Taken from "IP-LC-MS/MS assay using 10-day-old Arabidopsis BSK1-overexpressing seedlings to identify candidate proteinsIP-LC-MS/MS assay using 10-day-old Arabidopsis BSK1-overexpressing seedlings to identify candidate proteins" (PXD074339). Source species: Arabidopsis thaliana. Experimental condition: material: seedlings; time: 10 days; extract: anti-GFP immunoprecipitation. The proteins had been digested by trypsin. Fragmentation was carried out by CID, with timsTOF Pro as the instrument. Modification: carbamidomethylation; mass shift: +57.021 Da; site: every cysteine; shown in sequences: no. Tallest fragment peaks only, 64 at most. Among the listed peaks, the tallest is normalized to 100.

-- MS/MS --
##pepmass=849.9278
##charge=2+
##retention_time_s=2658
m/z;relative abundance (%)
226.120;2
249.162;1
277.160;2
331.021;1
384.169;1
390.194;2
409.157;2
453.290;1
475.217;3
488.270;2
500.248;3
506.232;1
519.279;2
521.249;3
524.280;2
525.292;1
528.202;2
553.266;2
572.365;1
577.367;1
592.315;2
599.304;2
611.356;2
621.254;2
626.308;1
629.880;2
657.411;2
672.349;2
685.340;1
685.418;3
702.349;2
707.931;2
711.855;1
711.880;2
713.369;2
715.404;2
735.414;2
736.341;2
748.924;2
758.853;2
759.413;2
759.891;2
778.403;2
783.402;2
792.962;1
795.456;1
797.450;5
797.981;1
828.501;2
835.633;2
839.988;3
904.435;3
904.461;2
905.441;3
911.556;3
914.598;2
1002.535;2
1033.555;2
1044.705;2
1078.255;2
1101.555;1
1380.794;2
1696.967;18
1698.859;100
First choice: YLNEFKGLLDSDER
Match confidence: tentative, 60%
Could also be: nothing close
Precursor neutral mass: 1697.841 Da
Marked peaks: y8 isotope at 905.441; y8 at 904.435; b2 at 277.160; y5 at 621.254; y12++ at 711.855; a2 at 249.162